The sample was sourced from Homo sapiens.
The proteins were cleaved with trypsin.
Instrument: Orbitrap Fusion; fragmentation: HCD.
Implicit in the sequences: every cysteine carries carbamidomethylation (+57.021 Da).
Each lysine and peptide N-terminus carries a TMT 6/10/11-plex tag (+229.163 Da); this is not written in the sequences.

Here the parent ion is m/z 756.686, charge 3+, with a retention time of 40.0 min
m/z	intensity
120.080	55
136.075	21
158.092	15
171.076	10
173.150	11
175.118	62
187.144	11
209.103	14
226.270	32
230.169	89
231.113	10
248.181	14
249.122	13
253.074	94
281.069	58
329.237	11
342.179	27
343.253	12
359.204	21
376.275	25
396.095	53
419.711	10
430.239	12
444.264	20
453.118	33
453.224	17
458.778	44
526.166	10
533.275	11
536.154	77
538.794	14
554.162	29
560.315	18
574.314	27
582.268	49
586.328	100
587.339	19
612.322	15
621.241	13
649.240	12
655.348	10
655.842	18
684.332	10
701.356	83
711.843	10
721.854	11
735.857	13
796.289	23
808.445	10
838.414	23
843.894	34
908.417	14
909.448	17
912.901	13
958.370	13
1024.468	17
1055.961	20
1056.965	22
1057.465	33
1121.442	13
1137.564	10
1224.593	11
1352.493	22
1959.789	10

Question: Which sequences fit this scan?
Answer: {"VDKDCAYCTDEMFR": "99%"}

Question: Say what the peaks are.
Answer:
  120.080 immonium F
  136.075 immonium Y
  158.092 y1-NH3
  175.118 y1
  230.169 tag ion
  329.237 b1
  444.264 b2
  453.224 y3
  458.778 b4++
  538.794 b5++
  574.314 b6++
  582.268 y4
  655.842 b7++
  735.857 b8++
  843.894 b10++
  908.417 b11++
  912.901 y12++
  958.370 y7
  1121.442 y8
  1352.493 y10

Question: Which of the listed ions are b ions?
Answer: b1, b2, b4, b5, b6, b7, b8, b10 and b11.

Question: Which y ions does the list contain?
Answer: y1, y3, y4, y7, y8, y10 and y12.

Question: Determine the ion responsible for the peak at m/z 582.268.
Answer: The peak at m/z 582.268 is the ion y4, which here means the last 4 residues (EMFR), charge 1+.